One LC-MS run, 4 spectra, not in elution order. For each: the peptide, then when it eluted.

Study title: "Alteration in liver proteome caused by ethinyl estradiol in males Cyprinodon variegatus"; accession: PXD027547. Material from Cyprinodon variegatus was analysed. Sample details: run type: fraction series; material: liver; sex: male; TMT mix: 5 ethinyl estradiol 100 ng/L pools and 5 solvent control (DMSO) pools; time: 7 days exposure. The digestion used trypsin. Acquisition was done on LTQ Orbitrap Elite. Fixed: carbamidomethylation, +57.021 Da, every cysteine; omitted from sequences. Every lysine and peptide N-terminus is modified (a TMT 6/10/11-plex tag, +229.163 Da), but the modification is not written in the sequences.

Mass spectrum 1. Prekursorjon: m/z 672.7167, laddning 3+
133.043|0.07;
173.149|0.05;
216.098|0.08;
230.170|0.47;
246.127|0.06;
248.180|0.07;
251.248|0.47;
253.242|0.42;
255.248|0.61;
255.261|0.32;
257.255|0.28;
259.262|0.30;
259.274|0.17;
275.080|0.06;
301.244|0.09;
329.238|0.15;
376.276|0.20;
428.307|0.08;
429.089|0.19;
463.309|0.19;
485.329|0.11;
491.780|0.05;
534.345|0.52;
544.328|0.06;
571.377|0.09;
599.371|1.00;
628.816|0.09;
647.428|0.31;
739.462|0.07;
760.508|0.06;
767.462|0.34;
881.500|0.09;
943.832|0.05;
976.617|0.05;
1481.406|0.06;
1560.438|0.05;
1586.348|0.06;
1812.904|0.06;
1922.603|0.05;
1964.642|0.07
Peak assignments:
  376.276 y(1)
  463.309 y(2)
  534.345 y(3)
  647.428 y(4)
  760.508 y(5)
  329.238 b(1)
  428.307 b(2)
  485.329 b(3)
  599.371 b(4)
  767.462 b(6)
  881.500 b(7)
  301.244 a(1)
  571.377 a(4)
  739.462 a(6)
  216.098 int(NT)
  275.080 int(NC)
  133.043 imm. C(cam)
  230.170 whole tag
Suggested sequence: VVGNPANTNCLIASK, probability 0.99
Eluted at 109.1 min

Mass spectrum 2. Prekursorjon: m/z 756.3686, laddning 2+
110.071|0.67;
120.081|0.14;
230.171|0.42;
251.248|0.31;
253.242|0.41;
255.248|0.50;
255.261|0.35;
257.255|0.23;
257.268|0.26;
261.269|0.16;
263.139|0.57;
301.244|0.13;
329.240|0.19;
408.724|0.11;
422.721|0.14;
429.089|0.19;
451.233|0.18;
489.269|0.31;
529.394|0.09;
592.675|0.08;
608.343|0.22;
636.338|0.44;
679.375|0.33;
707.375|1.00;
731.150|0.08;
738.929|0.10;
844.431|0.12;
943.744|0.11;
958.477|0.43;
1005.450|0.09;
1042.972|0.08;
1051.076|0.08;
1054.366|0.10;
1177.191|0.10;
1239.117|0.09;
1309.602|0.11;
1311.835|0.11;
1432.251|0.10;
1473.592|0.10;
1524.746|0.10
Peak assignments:
  263.139 y(2)
  329.240 b(1)
  489.269 b(2)
  636.338 b(3)
  707.375 b(4)
  844.431 b(5)
  451.233 b(6)++
  958.477 b(7)
  1005.450 y(10)-H2O
  301.244 a(1)
  608.343 a(3)
  110.071 imm. H
  120.081 imm. F
  230.171 whole tag
Suggested sequence: VCFAHGGGSFPF, probability 0.99
Eluted at 137.5 min

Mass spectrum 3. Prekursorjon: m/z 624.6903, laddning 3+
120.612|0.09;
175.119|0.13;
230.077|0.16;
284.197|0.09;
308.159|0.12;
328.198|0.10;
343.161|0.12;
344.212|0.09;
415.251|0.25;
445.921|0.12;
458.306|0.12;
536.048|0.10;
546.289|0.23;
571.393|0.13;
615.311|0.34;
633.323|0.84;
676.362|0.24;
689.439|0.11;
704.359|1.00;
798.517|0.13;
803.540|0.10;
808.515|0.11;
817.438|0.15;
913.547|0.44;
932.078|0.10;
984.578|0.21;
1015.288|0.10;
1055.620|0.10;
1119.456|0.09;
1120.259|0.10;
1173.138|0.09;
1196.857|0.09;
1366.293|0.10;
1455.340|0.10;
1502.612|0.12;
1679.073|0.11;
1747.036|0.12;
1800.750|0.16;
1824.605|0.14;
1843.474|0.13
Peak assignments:
  175.119 y(1)
  458.306 y(4)
  571.393 y(5)
  798.517 y(7)
  913.547 y(8)
  984.578 y(9)
  1055.620 y(10)
  344.212 b(1)
  415.251 b(2)
  546.289 b(3)
  633.323 b(4)
  704.359 b(5)
  817.438 b(6)
  328.198 y(3)-NH3
  615.311 b(4)-H2O
  676.362 a(5)
  230.077 int(N(deam)N)
  284.197 int(LLG)
  343.161 int(N(deam)NL)
Suggested sequence: NAMSALAAN(deam)NLLLGLR, probability 0.98
Eluted at 163.8 min

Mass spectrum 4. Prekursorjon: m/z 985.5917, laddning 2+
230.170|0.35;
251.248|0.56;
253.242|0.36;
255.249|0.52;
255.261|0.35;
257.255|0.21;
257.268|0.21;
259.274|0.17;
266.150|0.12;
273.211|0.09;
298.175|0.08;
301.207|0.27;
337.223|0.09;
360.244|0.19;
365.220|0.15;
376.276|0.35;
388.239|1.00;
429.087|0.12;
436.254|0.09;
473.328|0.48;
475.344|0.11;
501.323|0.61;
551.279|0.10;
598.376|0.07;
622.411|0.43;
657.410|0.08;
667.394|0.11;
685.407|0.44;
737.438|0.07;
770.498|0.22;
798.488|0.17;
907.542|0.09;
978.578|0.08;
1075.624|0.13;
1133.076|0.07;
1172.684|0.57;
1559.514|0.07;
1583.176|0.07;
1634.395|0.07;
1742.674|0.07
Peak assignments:
  376.276 y(1)
  475.344 y(2)
  622.411 y(3)
  737.438 y(4)
  907.542 y(6)
  978.578 y(7)
  1075.624 y(8)
  1172.684 y(9)
  301.207 b(1)
  388.239 b(2)
  501.323 b(3)
  598.376 b(4)
  685.407 b(5)
  798.488 b(6)
  667.394 b(5)-H2O
  273.211 a(1)
  360.244 a(2)
  473.328 a(3)
  657.410 a(5)
  770.498 a(6)
  266.150 int(PPA)
  298.175 int(SIP)
  365.220 int(PPAV)
  436.254 int(PPAVA)
  551.279 int(PPAVAD)
  230.170 whole tag
Suggested sequence: ASIPSLPPAVADFVK, probability 0.99
Eluted at 166.5 min